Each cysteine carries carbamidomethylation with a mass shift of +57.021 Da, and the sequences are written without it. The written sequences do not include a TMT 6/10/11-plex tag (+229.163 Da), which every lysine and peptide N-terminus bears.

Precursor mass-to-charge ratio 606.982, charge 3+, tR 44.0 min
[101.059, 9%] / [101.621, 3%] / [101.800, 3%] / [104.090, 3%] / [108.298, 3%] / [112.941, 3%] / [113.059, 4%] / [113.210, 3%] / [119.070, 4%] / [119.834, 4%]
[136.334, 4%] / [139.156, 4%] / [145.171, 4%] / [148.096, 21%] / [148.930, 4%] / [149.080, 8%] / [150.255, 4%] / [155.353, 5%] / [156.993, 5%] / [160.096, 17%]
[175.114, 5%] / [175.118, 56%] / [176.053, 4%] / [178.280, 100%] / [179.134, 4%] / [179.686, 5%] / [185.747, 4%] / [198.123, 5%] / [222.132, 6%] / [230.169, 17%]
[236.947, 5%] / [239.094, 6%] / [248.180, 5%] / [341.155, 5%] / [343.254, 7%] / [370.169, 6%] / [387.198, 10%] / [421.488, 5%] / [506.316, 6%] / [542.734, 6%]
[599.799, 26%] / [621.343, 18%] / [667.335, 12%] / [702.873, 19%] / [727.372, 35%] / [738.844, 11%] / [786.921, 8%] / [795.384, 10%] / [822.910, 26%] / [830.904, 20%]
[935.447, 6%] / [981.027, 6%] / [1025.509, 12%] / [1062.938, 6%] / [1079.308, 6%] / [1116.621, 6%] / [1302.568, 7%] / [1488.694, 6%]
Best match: IYDNSNRPSGVPDR
Probability: 99%
Lower-ranked matches: nothing close
PTMs: only the fixed ones
Theoretical neutral mass: 1817.9223 Da
Share of listed intensity explained: 37%
Neutral mass: 1817.924 Da
Peaks accounted for: y1 +R at 175.118, y3 +PD at 387.198, y7 at 727.372, y11++ at 599.799, y13++ +YD at 738.844, b1 +I at 343.254, b2 +Y at 506.316, b3 +D at 621.343, b10++ at 667.335, b13++ +VPD at 822.910, y3-NH3 at 370.169, intact tag at 230.169

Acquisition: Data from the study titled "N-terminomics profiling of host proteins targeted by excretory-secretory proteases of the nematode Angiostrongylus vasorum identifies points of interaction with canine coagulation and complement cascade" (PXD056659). The study's record names Canis lupus familiaris and Angiostrongylus vasorum. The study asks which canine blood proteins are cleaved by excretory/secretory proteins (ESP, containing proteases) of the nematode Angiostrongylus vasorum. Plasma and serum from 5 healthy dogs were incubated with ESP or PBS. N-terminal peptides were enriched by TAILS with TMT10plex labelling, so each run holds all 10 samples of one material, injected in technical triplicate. Sample details: material: serum; health: healthy; tmt channels: Angiostrongylus vasorum ESP-treated and PBS control, 5 dogs each; extract: post-polymer N-terminal peptides (TAILS). Enzyme: trypsin. The peptide ions were fragmented by HCD; the mass spectrometer was Orbitrap Fusion Lumos.